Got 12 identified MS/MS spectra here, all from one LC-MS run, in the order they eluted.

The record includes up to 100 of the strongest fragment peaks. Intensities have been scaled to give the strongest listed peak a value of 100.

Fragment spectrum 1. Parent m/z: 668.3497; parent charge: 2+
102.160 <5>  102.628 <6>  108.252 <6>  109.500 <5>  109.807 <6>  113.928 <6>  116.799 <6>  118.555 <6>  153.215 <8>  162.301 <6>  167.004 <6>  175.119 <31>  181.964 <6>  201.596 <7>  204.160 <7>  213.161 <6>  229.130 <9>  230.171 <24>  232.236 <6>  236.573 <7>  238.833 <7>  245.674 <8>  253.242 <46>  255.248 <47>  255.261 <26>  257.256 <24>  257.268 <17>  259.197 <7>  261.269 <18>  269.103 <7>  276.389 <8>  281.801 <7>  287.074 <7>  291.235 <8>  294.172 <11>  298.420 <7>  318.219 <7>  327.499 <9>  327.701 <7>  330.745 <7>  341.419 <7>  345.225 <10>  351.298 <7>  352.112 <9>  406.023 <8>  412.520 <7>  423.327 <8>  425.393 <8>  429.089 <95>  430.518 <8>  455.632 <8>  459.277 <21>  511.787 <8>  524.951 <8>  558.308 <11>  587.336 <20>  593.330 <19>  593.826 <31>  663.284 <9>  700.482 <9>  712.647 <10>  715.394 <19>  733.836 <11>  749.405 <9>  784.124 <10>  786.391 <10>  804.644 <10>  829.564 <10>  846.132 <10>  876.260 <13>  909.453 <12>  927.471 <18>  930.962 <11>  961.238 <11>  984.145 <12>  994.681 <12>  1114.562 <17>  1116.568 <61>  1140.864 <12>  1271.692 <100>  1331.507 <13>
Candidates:
* [+229.1629]-GTAQQM[+15.9949]EVAR - 90%
Explained peaks:
175.119  y1+
229.130  y2-NH3+
230.171  cleaved tag
259.197  a1+
345.225  y3+
459.277  b3+
587.336  b4+
715.394  b5+
927.471  b7-CH4SO+

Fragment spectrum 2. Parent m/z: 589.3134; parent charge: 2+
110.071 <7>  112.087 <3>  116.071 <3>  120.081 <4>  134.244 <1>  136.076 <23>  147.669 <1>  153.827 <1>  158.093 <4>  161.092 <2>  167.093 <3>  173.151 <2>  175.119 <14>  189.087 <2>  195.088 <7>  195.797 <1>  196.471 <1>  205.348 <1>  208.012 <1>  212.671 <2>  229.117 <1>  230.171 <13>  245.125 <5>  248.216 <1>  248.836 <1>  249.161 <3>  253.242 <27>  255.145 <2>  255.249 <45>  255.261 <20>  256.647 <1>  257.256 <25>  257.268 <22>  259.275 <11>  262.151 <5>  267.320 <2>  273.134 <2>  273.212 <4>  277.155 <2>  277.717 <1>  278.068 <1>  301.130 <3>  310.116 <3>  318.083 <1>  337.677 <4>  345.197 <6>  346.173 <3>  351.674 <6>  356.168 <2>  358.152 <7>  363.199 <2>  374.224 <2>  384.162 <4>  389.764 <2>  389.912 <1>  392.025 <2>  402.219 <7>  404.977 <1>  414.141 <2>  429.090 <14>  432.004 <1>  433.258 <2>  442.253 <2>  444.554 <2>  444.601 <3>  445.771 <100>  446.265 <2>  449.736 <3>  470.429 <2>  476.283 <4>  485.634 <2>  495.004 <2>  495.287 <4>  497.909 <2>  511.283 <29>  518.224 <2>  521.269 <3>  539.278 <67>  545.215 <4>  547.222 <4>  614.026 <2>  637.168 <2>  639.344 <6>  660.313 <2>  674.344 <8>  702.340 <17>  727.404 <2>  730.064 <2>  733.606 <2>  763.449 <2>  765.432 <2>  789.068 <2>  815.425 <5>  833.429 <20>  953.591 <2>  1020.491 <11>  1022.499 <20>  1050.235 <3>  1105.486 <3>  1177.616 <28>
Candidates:
* [+229.1629]-DGHYITSR - 99%
Explained peaks:
110.071  imm(H)
112.087  imm(R-NH3)
136.076  imm(Y)
158.093  y1-NH3+
175.119  y1+
230.171  cleaved tag
245.125  y2-NH3+
262.151  y2+
345.197  b1+
346.173  y3-NH3+
351.674  b4++
358.152  internal-GHY
363.199  y3+
374.224  a2+
402.219  b2+
449.736  b6-H2O++
476.283  y4+
511.283  a3+
521.269  b3-H2O+
539.278  b3+
639.344  y5+
674.344  a4+
702.340  b4+
815.425  b5+
833.429  y7+
1177.616  precursor+

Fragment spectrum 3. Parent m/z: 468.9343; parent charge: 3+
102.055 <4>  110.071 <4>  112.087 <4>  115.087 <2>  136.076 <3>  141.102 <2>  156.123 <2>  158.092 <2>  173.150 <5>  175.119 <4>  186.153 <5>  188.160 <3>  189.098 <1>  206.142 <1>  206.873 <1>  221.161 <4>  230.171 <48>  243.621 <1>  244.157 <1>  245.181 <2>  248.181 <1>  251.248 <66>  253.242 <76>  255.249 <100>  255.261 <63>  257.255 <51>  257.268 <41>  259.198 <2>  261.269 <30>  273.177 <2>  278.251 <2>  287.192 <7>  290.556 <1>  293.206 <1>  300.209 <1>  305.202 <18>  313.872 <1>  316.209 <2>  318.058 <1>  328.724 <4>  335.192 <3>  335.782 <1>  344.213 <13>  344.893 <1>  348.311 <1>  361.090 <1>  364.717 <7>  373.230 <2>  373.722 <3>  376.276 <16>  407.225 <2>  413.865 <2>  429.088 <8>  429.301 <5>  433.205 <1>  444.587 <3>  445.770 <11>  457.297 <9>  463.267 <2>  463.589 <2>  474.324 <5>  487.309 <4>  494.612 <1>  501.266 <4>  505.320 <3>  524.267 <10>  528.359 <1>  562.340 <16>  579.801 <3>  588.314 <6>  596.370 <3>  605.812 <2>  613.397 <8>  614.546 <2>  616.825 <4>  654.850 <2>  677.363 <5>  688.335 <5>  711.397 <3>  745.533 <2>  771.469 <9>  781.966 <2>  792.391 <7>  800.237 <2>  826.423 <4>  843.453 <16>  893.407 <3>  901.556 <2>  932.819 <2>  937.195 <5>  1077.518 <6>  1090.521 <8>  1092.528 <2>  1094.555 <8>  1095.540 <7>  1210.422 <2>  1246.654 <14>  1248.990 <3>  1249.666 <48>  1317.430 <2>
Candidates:
* [+229.1629]-NLRDDGEK[+229.1629] - 90%
Explained peaks:
102.055  imm(E)
112.087  imm(R-NH3)
230.171  cleaved tag
244.157  y2-H2O++
344.213  b1+
364.717  b4++
376.276  y1+
429.301  a2+
457.297  b2+
487.309  y2-H2O+
505.320  y2+
562.340  y3+
596.370  b3-NH3+
613.397  b3+
677.363  y4+
711.397  b4-NH3+
792.391  y5+
826.423  b5-NH3+
843.453  b5+

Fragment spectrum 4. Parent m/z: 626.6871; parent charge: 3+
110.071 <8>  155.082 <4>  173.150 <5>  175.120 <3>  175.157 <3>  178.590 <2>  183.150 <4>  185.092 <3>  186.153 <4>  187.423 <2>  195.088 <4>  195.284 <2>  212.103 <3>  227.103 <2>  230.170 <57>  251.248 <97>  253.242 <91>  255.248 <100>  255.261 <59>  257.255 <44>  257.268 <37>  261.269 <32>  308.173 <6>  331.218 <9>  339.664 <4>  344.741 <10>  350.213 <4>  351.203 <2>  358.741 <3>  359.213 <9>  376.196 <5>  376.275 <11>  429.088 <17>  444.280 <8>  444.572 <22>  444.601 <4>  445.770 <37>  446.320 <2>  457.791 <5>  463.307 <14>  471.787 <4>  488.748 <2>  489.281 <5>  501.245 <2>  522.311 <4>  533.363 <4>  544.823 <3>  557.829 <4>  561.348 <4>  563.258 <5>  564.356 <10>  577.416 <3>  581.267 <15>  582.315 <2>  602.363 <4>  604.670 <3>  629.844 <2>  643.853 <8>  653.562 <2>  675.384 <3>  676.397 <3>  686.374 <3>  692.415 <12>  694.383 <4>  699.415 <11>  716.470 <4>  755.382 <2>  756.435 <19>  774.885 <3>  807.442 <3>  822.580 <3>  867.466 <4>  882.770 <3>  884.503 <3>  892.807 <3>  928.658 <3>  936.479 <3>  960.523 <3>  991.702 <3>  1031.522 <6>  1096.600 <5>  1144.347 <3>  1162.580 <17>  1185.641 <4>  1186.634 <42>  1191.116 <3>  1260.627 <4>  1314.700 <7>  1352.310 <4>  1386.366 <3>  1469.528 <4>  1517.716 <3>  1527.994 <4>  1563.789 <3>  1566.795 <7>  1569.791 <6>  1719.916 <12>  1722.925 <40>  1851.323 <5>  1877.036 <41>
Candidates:
* [+229.1629]-EK[+229.1629]PEEDQTSK[+229.1629] - 90%
Explained peaks:
230.170  cleaved tag
331.218  a1+
358.741  b2++
359.213  b1+
376.275  y1+
463.307  y2+
471.787  b4++
564.356  y3+
675.384  y4-NH3+
692.415  y4+
716.470  b2+
807.442  y5+
936.479  y6+
1162.580  y8+
1186.634  b6+
1314.700  b7+

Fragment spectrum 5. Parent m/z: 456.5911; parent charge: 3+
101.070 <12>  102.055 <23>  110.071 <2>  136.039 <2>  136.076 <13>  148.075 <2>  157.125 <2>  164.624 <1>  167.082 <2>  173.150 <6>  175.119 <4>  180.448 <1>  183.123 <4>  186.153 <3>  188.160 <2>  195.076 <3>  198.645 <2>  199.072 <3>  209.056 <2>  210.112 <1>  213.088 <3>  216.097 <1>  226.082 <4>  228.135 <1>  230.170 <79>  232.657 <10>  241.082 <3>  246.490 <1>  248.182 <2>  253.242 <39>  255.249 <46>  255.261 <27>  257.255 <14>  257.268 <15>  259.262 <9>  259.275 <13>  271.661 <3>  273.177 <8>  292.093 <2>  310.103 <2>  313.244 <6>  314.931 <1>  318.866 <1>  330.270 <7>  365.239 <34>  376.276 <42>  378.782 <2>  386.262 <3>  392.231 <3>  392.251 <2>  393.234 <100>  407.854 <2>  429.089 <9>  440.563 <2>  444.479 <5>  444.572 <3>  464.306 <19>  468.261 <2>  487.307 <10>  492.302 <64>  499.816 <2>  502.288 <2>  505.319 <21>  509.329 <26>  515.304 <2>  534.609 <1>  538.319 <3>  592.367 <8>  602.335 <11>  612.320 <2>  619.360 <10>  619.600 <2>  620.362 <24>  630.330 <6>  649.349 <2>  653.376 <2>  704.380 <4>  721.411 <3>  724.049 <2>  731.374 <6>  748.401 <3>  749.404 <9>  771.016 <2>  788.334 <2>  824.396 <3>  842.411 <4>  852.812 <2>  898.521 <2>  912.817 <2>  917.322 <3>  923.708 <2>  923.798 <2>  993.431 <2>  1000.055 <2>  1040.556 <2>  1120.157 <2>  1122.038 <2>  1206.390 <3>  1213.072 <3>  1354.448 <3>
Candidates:
* [+229.1629]-YVQENEK[+229.1629] - 99%
Explained peaks:
101.070  imm(Q)
102.055  imm(E)
136.076  imm(Y)
228.135  internal-VQ
230.170  cleaved tag
365.239  a1+
376.276  y1+
393.234  b1+
464.306  a2+
487.307  y2-H2O+
492.302  b2+
505.319  y2+
592.367  a3+
602.335  y3-NH3+
619.360  y3+
620.362  b3+
721.411  a4+
731.374  y4-NH3+
748.401  y4+
749.404  b4+

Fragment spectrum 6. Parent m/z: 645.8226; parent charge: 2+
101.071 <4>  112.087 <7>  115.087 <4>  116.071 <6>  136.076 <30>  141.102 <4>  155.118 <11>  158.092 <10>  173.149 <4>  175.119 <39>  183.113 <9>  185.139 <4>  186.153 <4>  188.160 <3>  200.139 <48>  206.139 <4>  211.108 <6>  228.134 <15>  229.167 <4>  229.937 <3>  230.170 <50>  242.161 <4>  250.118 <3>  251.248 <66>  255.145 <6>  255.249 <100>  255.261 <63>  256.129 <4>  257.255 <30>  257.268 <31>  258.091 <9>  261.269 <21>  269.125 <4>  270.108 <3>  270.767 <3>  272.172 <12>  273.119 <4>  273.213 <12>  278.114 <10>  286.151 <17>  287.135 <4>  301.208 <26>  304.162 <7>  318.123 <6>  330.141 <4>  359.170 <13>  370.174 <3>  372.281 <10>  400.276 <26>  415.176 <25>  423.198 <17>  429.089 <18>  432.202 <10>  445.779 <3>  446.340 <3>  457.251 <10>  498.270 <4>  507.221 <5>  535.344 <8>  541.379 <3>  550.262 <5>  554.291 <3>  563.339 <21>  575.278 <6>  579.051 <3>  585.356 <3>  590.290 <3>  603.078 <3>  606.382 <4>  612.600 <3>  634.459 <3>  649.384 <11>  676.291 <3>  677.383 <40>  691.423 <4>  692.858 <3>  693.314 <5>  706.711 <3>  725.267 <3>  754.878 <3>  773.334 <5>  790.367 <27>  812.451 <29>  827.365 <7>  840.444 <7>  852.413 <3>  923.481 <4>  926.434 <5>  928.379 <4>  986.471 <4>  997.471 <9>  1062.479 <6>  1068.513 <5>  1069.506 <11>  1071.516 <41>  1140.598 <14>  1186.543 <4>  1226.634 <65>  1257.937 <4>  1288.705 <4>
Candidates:
* [+229.1629]-AVYNYM[+15.9949]ER - 99%
Explained peaks:
112.087  imm(R-NH3)
136.076  imm(Y)
158.092  y1-NH3+
175.119  y1+
230.170  cleaved tag
273.213  a1+
286.151  y2-H2O+
287.135  y2-NH3+
301.208  b1+
304.162  y2+
372.281  a2+
400.276  b2+
535.344  a3+
550.262  y4-CH4SO+
563.339  b3+
649.384  a4+
677.383  b4+
812.451  a5+
827.365  y6-CH4SO+
840.444  b5+
923.481  b6-CH4SO+
926.434  y7-CH4SO+

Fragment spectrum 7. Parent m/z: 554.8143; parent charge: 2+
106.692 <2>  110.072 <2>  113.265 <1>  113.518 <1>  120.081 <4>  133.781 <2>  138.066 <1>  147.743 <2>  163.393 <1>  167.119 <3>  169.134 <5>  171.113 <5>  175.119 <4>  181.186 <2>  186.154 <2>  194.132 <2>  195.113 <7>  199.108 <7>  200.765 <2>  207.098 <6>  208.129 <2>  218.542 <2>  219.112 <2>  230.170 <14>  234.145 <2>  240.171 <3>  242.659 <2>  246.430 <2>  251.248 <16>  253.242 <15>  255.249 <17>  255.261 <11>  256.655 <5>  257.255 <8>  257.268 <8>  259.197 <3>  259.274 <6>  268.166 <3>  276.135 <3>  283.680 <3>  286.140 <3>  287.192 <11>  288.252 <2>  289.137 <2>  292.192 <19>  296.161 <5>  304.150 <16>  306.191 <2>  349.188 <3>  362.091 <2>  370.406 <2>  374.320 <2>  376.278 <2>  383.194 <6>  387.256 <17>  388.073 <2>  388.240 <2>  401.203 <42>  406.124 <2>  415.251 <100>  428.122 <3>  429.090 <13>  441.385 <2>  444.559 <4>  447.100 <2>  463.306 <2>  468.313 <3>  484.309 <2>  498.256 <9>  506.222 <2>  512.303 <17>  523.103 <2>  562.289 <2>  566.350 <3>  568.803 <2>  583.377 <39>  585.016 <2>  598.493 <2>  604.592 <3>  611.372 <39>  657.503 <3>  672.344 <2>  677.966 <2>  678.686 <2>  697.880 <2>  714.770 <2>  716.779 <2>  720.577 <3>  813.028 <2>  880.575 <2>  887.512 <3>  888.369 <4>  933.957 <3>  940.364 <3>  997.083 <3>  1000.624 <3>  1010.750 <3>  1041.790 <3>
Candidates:
* [+229.1629]-GQPVPPPTS - 99%
Explained peaks:
167.119  internal-PP-CO
171.113  internal-PT-CO
195.113  internal-PP
199.108  internal-PT
207.098  y2+
230.170  cleaved tag
259.197  a1+
286.140  y3-H2O+
287.192  b1+
296.161  internal-PPT
304.150  y3+
383.194  y4-H2O+
387.256  a2+
401.203  y4+
415.251  b2+
484.309  a3+
498.256  y5+
512.303  b3+
583.377  a4+
611.372  b4+

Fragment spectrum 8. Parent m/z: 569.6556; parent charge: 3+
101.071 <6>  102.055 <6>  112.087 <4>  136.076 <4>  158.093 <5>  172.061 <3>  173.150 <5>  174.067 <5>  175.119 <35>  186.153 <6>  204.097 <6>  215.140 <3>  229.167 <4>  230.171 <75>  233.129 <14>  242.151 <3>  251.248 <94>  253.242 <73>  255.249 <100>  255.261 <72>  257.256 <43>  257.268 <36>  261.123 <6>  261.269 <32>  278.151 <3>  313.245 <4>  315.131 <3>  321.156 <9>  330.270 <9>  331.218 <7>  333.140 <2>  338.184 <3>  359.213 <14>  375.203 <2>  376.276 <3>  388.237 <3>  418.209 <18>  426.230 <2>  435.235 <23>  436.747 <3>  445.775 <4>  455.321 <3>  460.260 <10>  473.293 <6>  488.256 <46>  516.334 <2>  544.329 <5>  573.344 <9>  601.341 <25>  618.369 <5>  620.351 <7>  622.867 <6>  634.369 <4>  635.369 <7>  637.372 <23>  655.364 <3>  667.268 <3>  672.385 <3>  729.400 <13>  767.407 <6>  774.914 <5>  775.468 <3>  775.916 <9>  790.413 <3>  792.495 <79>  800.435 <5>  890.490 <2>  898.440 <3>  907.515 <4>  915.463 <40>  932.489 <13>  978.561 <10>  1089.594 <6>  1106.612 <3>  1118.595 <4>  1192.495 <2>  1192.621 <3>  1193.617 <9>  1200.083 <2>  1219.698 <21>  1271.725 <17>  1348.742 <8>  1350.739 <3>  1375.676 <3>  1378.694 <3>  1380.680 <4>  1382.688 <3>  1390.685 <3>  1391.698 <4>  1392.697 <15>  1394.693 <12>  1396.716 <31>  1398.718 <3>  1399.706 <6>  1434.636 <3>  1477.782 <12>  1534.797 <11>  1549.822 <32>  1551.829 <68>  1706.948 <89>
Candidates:
* [+229.1629]-EELQADK[+229.1629]PYR - 99%
Explained peaks:
101.071  imm(Q)
102.055  imm(E)
112.087  imm(R-NH3)
136.076  imm(Y)
158.093  y1-NH3+
175.119  y1+
230.171  cleaved tag
315.131  internal-QAD
321.156  y2-NH3+
331.218  a1+
338.184  y2+
359.213  b1+
388.237  y4-NH3++
418.209  y3-NH3+
435.235  y3+
460.260  a2+
488.256  b2+
544.329  internal-ADK[+229.1629]
573.344  a3+
601.341  b3+
672.385  internal-QADK[+229.1629]
729.400  b4+
775.468  y4-NH3+
792.495  y4+
800.435  b5+
890.490  y5-NH3+
898.440  b6-NH3+
907.515  y5+
915.463  b6+
978.561  y6+
1089.594  y7-NH3+
1106.612  y7+
1219.698  y8+
1348.742  y9+
1706.948  precursor+

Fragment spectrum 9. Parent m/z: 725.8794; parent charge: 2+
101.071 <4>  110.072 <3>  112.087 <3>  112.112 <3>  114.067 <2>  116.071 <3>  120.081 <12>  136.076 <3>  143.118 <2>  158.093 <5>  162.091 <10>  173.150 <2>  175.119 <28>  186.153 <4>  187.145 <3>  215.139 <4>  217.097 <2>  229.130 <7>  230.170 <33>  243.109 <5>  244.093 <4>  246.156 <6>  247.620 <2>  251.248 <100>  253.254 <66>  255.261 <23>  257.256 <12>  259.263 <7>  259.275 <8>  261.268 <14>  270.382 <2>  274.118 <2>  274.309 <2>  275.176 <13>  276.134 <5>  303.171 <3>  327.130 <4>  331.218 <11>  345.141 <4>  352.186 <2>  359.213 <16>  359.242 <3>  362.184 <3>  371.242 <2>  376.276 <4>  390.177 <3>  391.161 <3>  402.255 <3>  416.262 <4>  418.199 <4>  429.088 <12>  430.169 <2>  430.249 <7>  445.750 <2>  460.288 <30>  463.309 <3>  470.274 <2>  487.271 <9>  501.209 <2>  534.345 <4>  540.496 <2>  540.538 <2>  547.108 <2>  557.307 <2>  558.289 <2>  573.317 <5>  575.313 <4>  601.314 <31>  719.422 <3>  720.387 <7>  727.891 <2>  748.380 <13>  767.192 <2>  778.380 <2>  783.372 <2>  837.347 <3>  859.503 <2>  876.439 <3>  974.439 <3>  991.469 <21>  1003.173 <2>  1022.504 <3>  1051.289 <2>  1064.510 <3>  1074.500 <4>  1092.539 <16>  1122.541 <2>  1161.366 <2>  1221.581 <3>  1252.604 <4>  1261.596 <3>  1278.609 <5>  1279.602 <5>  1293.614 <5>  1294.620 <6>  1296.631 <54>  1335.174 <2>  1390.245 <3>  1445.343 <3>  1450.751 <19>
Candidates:
* [+229.1629]-EAGNFQDTIAR - 99%
Explained peaks:
101.071  imm(Q)
112.087  imm(R-NH3)
120.081  imm(F)
158.093  y1-NH3+
175.119  y1+
229.130  y2-NH3+
230.170  cleaved tag
243.109  internal-AGN
246.156  y2+
327.130  internal-QDT-H2O
331.218  a1+
345.141  internal-QDT
352.186  y6++
359.213  b1+
359.242  y3+
390.177  internal-NFQ
391.161  internal-FQD
402.255  a2+
430.249  b2+
460.288  y4+
487.271  b3+
557.307  y5-H2O+
558.289  y5-NH3+
573.317  a4+
575.313  y5+
601.314  b4+
720.387  a5+
748.380  b5+
876.439  b6+
974.439  b7-NH3+
991.469  b7+
1074.500  b8-H2O+
1092.539  y10+
1450.751  precursor+

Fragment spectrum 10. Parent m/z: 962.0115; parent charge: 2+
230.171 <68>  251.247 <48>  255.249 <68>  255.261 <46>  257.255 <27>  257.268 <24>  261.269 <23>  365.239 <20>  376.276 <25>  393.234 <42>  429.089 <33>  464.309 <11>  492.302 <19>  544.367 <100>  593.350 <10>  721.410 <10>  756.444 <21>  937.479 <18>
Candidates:
* [+229.1629]-YVTQTDTEPDPAK[+229.1629] - 99%
Explained peaks:
230.171  cleaved tag
365.239  a1+
376.276  y1+
393.234  b1+
464.309  a2+
492.302  b2+
544.367  y3+
593.350  b3+
721.410  b4+
756.444  y5+
937.479  b6+

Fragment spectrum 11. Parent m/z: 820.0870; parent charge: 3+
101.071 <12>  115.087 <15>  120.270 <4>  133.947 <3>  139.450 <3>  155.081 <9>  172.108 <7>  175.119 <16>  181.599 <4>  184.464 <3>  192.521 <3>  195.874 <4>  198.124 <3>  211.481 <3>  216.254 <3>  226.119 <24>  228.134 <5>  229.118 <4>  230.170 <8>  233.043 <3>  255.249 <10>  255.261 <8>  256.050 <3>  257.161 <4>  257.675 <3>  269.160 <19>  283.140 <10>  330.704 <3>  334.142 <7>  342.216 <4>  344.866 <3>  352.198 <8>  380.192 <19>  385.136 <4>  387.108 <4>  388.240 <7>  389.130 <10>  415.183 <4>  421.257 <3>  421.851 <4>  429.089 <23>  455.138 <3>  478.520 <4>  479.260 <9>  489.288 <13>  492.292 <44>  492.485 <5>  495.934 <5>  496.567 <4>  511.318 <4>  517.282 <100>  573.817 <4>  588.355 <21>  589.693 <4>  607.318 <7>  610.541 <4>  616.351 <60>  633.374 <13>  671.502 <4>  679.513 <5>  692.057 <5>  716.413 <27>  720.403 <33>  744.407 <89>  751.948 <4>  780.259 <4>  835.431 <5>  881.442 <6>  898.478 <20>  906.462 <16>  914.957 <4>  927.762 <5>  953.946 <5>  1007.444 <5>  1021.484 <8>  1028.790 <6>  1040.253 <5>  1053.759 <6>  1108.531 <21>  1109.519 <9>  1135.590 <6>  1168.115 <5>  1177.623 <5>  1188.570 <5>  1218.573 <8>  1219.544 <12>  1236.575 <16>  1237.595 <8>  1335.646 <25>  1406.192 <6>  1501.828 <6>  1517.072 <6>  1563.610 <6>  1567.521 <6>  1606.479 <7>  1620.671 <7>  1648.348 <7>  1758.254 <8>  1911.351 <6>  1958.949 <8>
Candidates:
* [+229.1629]-GTEVQPGPQVQSDADIDAFVR - 99%
Explained peaks:
101.071  imm(Q)
155.081  internal-PG
175.119  y1+
198.124  internal-QP-CO
226.119  internal-QP
228.134  internal-VQ
229.118  internal-EV
230.170  cleaved tag
257.161  y2-NH3+
283.140  internal-QPG
334.142  internal-DAF
352.198  y6-NH3++
380.192  internal-QPGP
388.240  b2+
389.130  internal-SDAD
415.183  internal-DADI
421.257  y3+
479.260  internal-PGPQV
489.288  a3+
492.292  y4+
517.282  b3+
588.355  a4+
607.318  y5+
616.351  b4+
716.413  a5+
720.403  y6+
744.407  b5+
835.431  y7+
881.442  b7-NH3+
898.478  b7+
906.462  y8+
1021.484  y9+
1108.531  y10+
1218.573  y11-H2O+
1219.544  y11-NH3+
1236.575  y11+
1335.646  y12+

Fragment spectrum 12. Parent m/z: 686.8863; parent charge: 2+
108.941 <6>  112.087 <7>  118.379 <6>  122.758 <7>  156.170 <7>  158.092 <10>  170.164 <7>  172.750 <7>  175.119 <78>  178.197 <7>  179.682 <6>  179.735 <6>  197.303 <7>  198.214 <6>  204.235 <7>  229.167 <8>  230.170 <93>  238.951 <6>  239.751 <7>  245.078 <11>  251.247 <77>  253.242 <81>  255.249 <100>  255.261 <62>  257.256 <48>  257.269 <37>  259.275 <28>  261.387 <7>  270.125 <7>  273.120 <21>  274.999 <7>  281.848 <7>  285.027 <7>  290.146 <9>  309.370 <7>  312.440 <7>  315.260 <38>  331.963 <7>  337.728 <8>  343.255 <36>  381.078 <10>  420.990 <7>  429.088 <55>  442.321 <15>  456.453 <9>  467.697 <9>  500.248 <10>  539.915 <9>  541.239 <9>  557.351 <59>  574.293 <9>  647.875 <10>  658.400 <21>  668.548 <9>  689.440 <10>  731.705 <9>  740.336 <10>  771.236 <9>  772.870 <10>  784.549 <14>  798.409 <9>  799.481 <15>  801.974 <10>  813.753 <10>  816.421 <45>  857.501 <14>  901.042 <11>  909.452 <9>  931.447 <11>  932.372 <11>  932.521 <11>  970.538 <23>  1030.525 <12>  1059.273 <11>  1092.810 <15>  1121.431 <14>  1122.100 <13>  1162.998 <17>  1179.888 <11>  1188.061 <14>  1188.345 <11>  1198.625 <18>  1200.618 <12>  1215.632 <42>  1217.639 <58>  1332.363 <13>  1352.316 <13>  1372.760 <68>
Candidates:
* [+229.1629]-LVDELGNLDR - 99%
Explained peaks:
112.087  imm(R-NH3)
158.092  y1-NH3+
175.119  y1+
230.170  cleaved tag
273.120  y2-NH3+
290.146  y2+
315.260  a1+
343.255  b1+
442.321  b2+
500.248  y4-NH3+
557.351  b3+
574.293  y5+
798.409  y7-H2O+
799.481  b5+
816.421  y7+
931.447  y8+
970.538  b7+
1030.525  y9+
1372.760  precursor+

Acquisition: The sample originates from Cyprinodon variegatus. Sample conditions: run type: fraction series; material: liver; sex: male; TMT mix: 5 ethinyl estradiol 100 ng/L pools and 5 solvent control (DMSO) pools; time: 7 days exposure. Protein cleavage by trypsin. Acquired on LTQ Orbitrap Elite.